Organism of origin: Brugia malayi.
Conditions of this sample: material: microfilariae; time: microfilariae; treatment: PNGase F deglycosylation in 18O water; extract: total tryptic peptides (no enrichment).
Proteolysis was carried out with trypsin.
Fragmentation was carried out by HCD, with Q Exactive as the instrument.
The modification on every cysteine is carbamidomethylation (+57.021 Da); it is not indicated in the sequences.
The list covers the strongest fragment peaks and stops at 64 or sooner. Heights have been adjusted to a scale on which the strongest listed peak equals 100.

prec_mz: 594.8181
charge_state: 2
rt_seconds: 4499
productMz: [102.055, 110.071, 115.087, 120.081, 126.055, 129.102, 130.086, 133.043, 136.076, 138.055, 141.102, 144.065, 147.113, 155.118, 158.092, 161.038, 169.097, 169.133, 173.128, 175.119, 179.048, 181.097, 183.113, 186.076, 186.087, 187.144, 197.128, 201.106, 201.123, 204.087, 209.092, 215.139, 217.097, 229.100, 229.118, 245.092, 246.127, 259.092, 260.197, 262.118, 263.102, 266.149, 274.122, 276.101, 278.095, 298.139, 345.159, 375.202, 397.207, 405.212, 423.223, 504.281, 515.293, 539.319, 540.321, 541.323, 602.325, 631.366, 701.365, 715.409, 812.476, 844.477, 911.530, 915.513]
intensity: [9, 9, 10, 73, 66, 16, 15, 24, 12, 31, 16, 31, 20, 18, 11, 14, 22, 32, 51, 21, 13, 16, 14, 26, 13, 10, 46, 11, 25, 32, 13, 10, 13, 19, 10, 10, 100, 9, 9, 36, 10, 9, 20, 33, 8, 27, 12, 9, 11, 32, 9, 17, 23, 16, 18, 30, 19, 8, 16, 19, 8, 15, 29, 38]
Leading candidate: CLANVEELIK
Confidence: 99%
Theoretical neutral mass: 1187.6220 Da | Share of listed intensity explained: 21% | Bonds covered: 5 of 9 | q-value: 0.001 | Protein: (S)-3-amino-2-methylpropionate transaminase (Bma-gta-1, A0A0K0JG80) | Organism: Brugia malayi | Measured neutral mass: 1187.622 Da
Fragment assignments: y1 147.113 | y2 260.197 | y5 631.366 | y7 844.477 | y8 915.513 | b2 274.122 | b3 345.159 | y1-H2O 129.102 | y1-NH3 130.086 | a1 133.043 | a2 246.127 | immonium E 102.055